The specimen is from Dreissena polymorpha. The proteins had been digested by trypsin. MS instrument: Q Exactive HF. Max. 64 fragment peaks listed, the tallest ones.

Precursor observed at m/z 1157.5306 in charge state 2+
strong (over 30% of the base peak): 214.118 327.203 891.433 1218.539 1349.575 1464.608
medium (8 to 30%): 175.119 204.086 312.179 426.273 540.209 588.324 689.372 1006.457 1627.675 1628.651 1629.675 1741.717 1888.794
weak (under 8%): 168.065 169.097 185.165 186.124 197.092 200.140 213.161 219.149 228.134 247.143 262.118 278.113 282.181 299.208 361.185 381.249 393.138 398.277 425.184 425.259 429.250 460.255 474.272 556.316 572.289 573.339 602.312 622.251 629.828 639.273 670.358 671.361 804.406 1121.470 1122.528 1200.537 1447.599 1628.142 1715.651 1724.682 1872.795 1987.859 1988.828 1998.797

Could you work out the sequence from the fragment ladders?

Since the precursor at m/z 1157.5306 has charge 2+, its neutral mass is 2313.047 Da.

Start at 19.018 (water plus a proton) and follow the y series from the C-terminus:
y1 175.119: +156.101 = R
y2 312.179: +137.060 = H
y3 425.259: +113.080 = L/I
y4 588.324: +163.065 = Y
y5 689.372: +101.048 = T
y6 804.406: +115.034 = D
y7 891.433: +87.027 = S
y8 1006.457: +115.024 = D
y9 1121.470: +115.013 = D
y10 1218.539: +97.069 = P
y11 1349.575: +131.036 = M
y12 1464.608: +115.033 = D
y13 1627.675: +163.067 = Y
y14 1741.717: +114.042 = N
y15 1888.794: +147.077 = F
y16 1987.859: +99.065 = V
Taking the last y ion from MH+ leaves 326.19 = a gap (residues unknown)

We read the b series from the N-terminus, starting from a proton (1.007):
b2 214.118: +213.111 = a gap (could be G + R, or N + V, in either order)
b3 327.203: +113.085 = L/I
b4 426.273: +99.070 = V
b5 573.339: +147.066 = F

These singly charged ions give only part of the sequence: [213.111 Da]LVFNYDMPDDSDTYLHR. Leu and Ile weigh the same, so both are written L.

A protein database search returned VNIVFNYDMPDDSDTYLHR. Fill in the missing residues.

The gap of 213.111 is VN, calculated 213.111.
Its calculated mass is 2313.037 Da, and the precursor gives 2313.047.

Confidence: confident
Peaks accounted for:
- b2, 214.118
- b3, 327.203
- y10, 1218.539
- y11, 1349.575
- y7, 891.433
- y12, 1464.608
- y15, 1888.794
- y5, 689.372
- y14, 1741.717
- y1, 175.119
- y8, 1006.457
- y13, 1627.675
- b4, 426.273
- y2, 312.179
- y4, 588.324
- internal FNYD, 540.209
- internal VFN, 361.185
- internal FN, 262.118
- internal NI, 228.134
- internal VF, 247.143
- a3, 299.208
- b2-17, 197.092
- internal NI-28, 200.140
- b16-17, 1872.795
- internal NIVF, 474.272
- a2, 186.124
- y10-18, 1200.537
- y9, 1121.470
- internal NY, 278.113
- y3, 425.259
- y16, 1987.859
- y5-18, 671.361
- internal VF-28, 219.149
- internal NYD, 393.138
- internal IV-28, 185.165
- b5, 573.339
- y14-17, 1724.682
- b5-17, 556.316
- internal FNY, 425.184
- y6, 804.406
- internal IV, 213.161
- y12-17, 1447.599
- a4, 398.277
- b6-17, 670.358